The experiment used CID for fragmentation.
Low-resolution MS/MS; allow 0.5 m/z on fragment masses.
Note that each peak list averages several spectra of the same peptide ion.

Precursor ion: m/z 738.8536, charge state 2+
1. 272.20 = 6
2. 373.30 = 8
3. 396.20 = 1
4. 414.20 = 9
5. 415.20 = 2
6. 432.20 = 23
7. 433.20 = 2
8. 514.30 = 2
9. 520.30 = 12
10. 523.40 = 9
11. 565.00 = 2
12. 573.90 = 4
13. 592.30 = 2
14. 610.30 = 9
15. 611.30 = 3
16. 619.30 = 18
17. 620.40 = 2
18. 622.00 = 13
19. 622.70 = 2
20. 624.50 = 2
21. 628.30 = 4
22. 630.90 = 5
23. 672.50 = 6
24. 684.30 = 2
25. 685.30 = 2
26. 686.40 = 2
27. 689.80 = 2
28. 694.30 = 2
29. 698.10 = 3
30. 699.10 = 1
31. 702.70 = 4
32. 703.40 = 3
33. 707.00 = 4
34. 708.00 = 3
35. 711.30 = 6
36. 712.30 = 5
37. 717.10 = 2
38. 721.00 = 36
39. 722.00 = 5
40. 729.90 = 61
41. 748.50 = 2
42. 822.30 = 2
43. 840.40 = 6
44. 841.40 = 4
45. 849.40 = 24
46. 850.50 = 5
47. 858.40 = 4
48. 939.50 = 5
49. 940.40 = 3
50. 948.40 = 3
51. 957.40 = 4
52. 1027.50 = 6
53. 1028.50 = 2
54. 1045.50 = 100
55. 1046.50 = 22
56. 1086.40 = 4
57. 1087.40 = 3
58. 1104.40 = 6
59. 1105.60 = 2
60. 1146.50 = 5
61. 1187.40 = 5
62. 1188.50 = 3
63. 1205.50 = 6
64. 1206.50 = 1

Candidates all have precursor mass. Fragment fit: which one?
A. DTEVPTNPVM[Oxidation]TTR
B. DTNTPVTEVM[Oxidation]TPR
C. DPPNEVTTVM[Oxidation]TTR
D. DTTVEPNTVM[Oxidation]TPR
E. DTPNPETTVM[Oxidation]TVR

B: DTNTPVTEVM[Oxidation]TPR. b and y ions with a match: 1 for A, 18 for B, 0 for C, 9 for D and 2 for E.

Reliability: very strong
Marked peaks:
272.20: y2
373.30: y3
414.20: b4-H2O
432.20: b4
433.20: b4 M+1
520.30: y4
523.40: y9++
573.90: y10++
610.30: b6-H2O
619.30: y5
620.40: y5 M+1
622.00: y11-H2O++
628.30: b6
630.90: y11++
711.30: b7-H2O
729.90: prec-H2O++
840.40: b8-H2O
849.40: y7
850.50: y7 M+1
858.40: b8
939.50: b9-H2O
948.40: y8
957.40: b9
1027.50: y9-H2O
1045.50: y9
1046.50: y9 M+1
1086.40: b10-H2O
1104.40: b10
1105.60: b10 M+1
1146.50: y10
1205.50: b11
1206.50: b11 M+1